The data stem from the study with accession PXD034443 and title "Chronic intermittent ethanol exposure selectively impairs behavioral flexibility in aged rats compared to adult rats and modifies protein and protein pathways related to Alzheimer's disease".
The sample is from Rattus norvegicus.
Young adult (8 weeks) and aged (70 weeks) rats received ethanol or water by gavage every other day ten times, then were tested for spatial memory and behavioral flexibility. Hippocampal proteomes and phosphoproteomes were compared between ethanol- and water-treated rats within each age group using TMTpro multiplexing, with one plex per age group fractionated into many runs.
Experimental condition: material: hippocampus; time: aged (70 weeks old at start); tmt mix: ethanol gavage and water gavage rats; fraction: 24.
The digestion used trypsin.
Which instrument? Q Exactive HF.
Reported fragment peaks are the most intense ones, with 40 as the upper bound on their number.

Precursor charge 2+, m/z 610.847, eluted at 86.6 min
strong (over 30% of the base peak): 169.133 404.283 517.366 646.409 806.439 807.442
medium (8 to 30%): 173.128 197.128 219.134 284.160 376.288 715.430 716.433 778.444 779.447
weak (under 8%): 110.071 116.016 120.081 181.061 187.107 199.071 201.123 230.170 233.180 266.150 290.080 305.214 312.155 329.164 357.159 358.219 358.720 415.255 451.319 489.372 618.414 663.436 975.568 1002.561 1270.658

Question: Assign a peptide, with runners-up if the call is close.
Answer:
1. [+304.2071]-VLEC[+57.0215]PVSI	98%

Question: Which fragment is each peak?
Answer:
169.133 → int(PV-CO)
187.107 → int(VS)
197.128 → int(PV)
201.123 → y2-H2O
219.134 → y2
266.150 → int(PVS-H2O)
284.160 → int(PVS)
290.080 → int(EC[+57.0215])
305.214 → tag ion
357.159 → int(C[+57.0215]PV)
376.288 → a1
404.283 → b1
415.255 → y4
489.372 → a2
517.366 → b2
618.414 → a3
646.409 → b3
778.444 → a4
806.439 → b4
1002.561 → b6

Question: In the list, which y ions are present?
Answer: y2 and y4.

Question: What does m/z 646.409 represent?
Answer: The peak at m/z 646.409 is assigned to b3, which represents the first 3 residues (VLE), charge 1+.